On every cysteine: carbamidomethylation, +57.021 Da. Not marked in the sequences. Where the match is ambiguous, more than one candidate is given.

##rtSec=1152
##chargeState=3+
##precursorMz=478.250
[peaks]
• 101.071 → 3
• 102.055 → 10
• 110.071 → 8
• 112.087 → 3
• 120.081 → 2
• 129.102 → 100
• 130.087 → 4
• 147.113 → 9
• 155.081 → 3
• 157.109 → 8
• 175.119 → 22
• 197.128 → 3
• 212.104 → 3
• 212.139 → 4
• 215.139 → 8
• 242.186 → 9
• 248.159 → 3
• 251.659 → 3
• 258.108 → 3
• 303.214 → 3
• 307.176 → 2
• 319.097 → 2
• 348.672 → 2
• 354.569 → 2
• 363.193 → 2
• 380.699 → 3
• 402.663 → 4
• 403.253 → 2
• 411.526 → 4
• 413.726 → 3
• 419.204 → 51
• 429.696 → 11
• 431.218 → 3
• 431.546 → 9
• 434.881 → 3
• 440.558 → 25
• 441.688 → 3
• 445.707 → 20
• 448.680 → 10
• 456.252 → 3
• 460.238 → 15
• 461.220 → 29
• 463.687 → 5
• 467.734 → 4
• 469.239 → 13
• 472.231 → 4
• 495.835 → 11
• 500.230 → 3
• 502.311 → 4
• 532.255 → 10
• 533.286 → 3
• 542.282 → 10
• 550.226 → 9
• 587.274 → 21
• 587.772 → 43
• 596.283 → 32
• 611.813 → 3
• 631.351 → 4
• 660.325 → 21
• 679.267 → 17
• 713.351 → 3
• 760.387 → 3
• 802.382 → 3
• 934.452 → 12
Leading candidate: IKQESSEEAQKR, 0.99
Mods: none
Elemental formula: C58H101N19O23
Theoretical neutral mass: 1431.7318 Da
Protein's organism: Homo sapiens
Neutral mass: 1431.728 Da
Order taken from the database: A9-Q10
Explained peaks:
mz,ion
175.119,y_1
303.214,y_2
502.311,y_4
251.659,y_4++
631.351,y_5
760.387,y_6
380.699,y_6++
934.452,y_8
467.734,y_8++
532.255,y_9++
596.283,y_10++
660.325,y_11++
440.558,y_11+++
242.186,b_2
802.382,b_7
157.109,y_1-H2O
307.176,y_5-H2O++
587.274,y_10-H2O++
587.772,y_10-NH3++
101.071,immonium Q
102.055,immonium E
112.087,immonium R-NH3

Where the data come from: Source organism: Homo sapiens. Conditions of this sample: material: glioblastoma cell line cells. The method of fragmentation was HCD.